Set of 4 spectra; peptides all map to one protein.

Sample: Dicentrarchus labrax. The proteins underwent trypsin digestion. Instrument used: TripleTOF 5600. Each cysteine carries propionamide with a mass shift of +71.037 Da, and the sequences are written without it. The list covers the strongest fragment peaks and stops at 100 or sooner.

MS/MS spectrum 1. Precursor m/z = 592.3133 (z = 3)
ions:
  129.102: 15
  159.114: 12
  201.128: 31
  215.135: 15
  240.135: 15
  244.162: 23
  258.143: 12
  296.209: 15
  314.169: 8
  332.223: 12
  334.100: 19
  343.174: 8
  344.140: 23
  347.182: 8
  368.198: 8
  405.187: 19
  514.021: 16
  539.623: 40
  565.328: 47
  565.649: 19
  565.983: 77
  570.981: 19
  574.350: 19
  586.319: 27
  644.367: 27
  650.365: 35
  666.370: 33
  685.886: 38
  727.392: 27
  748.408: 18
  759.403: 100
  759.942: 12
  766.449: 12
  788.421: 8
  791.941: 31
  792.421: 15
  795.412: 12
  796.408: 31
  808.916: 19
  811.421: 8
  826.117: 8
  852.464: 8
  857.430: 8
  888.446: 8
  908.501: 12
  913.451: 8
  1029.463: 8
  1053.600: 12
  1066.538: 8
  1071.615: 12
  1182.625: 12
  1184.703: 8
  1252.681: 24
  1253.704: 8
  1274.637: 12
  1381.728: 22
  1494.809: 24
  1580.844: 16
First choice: ASVM[+15.9949]ADIDALKADITPK (prob. 99%)
Identified fragments: 129.102 -> y1-18 | 240.135 -> b3-18 | 244.162 -> y2 | 258.143 -> b3 | 314.169 -> y6-17^2 | 405.187 -> b4 | 586.319 -> precursor-18^3 | 644.367 -> y6 | 650.365 -> y12^2 | 685.886 -> y13^2 | 759.403 -> y14^2 | 852.464 -> y16^2 | 1053.600 -> y10-18 | 1071.615 -> y10 | 1184.703 -> y11

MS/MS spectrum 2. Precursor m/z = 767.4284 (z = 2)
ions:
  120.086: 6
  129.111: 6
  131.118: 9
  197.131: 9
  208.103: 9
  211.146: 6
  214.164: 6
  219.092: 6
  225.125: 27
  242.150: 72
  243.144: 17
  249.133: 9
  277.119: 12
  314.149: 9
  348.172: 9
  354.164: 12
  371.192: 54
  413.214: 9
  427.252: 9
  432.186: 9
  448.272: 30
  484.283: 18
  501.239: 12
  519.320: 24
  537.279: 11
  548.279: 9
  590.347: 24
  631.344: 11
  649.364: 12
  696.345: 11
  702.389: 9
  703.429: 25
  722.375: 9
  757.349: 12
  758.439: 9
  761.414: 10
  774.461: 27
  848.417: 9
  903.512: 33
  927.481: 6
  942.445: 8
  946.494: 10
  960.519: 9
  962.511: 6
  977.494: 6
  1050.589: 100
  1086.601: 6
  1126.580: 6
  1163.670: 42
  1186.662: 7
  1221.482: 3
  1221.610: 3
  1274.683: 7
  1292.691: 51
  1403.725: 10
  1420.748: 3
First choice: LQEIFEAIAASITK (prob. 99%)
Identified fragments: 225.125 -> b2-17 | 242.150 -> b2 | 277.119 -> internal-FE | 354.164 -> b3-17 | 371.192 -> b3 | 448.272 -> y4 | 484.283 -> b4 | 519.320 -> y5 | 590.347 -> y6 | 631.344 -> b5 | 703.429 -> y7 | 758.439 -> precursor-18^2 | 774.461 -> y8 | 903.512 -> y9 | 927.481 -> b8-17 | 1050.589 -> y10 | 1086.601 -> b10 | 1163.670 -> y11 | 1274.683 -> y12-18 | 1292.691 -> y12 | 1403.725 -> y13-17 | 1420.748 -> y13

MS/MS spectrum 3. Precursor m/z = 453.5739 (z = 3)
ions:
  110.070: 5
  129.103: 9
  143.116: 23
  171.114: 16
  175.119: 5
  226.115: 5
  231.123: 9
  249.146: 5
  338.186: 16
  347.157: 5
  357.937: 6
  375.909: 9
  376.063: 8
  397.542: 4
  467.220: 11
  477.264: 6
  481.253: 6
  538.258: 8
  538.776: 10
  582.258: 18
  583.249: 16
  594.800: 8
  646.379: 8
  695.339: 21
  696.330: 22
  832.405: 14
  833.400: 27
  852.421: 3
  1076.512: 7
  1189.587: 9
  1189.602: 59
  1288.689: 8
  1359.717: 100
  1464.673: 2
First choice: AVIDKHIDEYR (prob. 99%)
Identified fragments: 110.070 -> H immonium | 143.116 -> a2 | 171.114 -> b2 | 175.119 -> y1 | 338.186 -> y2 | 467.220 -> y3 | 538.258 -> y8^2 | 582.258 -> y4 | 594.800 -> y9^2 | 646.379 -> b6-18 | 695.339 -> y5 | 832.405 -> y6

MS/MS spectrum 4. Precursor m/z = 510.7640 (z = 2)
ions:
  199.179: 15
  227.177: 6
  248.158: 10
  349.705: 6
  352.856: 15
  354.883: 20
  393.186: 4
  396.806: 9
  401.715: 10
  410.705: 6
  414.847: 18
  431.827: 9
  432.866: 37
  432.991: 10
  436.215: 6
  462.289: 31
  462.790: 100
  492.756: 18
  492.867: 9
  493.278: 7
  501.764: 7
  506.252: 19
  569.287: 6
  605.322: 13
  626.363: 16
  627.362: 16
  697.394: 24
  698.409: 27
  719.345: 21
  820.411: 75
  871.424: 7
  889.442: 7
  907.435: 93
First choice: ISTNVEETK (prob. 99%)
Identified fragments: 248.158 -> y2 | 410.705 -> y7^2 | 501.764 -> precursor-18^2 | 506.252 -> y4 | 605.322 -> y5 | 719.345 -> y6 | 820.411 -> y7 | 889.442 -> y8-18 | 907.435 -> y8

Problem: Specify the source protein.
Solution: Apolipoprotein A-I (LOC127362115, A0A8P4GDQ8).

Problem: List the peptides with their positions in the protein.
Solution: ASVMADIDALKADITPK (104-120), AVIDKHIDEYR (126-136), ISTNVEETK (172-180), LQEIFEAIAASITK (249-262).

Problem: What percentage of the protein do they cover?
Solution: The peptides cover 51 of the 263 residues, i.e. 19%.